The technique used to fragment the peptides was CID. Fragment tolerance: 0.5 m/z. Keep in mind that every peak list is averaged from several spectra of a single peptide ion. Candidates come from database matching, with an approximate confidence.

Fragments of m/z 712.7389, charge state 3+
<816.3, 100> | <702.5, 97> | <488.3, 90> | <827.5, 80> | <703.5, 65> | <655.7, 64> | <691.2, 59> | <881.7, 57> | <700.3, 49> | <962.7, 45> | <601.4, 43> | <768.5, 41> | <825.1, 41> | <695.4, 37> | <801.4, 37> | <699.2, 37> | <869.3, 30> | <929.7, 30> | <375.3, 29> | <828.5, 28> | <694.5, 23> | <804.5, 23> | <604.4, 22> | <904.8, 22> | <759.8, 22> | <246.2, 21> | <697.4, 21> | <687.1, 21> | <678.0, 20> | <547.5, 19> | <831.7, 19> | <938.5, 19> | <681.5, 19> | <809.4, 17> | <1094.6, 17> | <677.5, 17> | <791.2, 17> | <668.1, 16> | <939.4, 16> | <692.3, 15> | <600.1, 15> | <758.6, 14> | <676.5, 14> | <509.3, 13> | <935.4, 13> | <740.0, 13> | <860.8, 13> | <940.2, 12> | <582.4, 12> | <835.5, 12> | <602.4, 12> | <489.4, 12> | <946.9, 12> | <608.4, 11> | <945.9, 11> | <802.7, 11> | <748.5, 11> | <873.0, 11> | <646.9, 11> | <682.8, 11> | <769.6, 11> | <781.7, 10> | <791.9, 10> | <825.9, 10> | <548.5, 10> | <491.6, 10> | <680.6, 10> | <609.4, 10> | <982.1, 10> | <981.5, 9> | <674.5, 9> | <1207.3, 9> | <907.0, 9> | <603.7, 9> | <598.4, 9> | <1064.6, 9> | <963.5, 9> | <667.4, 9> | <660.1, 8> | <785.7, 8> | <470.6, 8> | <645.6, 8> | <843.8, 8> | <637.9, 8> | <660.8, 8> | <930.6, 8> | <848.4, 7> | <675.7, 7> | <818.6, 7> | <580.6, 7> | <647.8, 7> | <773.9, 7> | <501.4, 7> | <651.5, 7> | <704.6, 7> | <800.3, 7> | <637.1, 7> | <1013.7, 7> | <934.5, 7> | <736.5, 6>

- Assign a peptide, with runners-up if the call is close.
  SPQSTVVQPGLLQVTIIEAR (confidence 0.99)

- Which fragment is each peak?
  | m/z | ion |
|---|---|
| 816.3 | b16-H2O^2+ |
| 702.5 | y6 |
| 488.3 | y4 |
| 827.5 | b8 |
| 655.7 | y12^2+ |
| 881.7 | b17^2+ |
| 601.4 | y5 |
| 768.5 | b15^2+ |
| 825.1 | b16^2+ |
| 801.4 | y7 |
| 869.3 | y16^2+ |
| 929.7 | y8 |
| 375.3 | y3 |
| 828.5 | b8 isotope |
| 604.4 | b12^2+ |
| 246.2 | y2 |
| 1094.6 | b11 |
| 602.4 | y5 isotope |
| 489.4 | y4 isotope |
| 491.6 | b10^2+ |
| 981.5 | b10 |
| 930.6 | y8 isotope |
| 818.6 | y15^2+ |
| 501.4 | b5 |

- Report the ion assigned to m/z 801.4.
  The ion y7 accounts for m/z 801.4: the last 7 residues (VTIIEAR), charge 1+.

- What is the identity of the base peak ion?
  The ion b16-H2O^2+ accounts for m/z 816.3: the first 16 residues (SPQSTVVQPGLLQVTI), charge 2+ after loss of water.